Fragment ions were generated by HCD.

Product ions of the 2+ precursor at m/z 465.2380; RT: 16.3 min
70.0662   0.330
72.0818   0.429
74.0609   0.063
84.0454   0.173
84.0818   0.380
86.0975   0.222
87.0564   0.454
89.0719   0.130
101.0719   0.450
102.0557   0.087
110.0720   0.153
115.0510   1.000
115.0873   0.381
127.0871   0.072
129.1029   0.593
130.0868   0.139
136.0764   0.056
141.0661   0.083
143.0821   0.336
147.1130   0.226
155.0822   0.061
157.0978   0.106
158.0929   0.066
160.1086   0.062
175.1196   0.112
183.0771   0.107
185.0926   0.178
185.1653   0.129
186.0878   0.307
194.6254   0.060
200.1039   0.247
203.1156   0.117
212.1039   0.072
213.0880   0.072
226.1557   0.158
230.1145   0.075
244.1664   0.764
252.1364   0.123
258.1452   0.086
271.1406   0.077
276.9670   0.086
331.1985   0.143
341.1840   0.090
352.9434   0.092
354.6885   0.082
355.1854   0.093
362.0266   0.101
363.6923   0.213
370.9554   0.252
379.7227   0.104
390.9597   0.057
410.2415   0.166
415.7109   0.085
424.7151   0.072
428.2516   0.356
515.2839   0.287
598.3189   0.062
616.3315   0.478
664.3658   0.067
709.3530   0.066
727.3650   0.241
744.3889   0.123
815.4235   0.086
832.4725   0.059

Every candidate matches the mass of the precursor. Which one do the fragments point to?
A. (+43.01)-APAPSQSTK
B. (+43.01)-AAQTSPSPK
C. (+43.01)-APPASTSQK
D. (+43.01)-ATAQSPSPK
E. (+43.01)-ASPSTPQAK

(+43.01)-AAQTSPSPK, candidate B.

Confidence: confident, 99%
Assigned peaks: y(1) = 147.1130, y(2) = 244.1664, y(3) = 331.1985, y(4) = 428.2516, y(5) = 515.2839, y(5)²⁺ = 258.1452, y(6) = 616.3315, y(7) = 744.3889, y(8) = 815.4235, b(1) = 115.0510, b(2) = 186.0878, y(1)-H2O = 129.1029, y(1)-NH3 = 130.0868, y(2)-H2O = 226.1557, y(4)-H2O = 410.2415, y(6)-H2O = 598.3189, y(7)-NH3 = 727.3650, y(7)-H2O²⁺ = 363.6923, a(1) = 87.0564, a(2) = 158.0929, internal SP-CO = 157.0978, internal SP = 185.0926, internal AQ = 200.1039, internal QT-H2O = 212.1039, internal QT = 230.1145, immonium P = 70.0662, immonium T = 74.0609, immonium Q-NH3 = 84.0454, immonium K-NH3 = 84.0818, immonium Q = 101.0719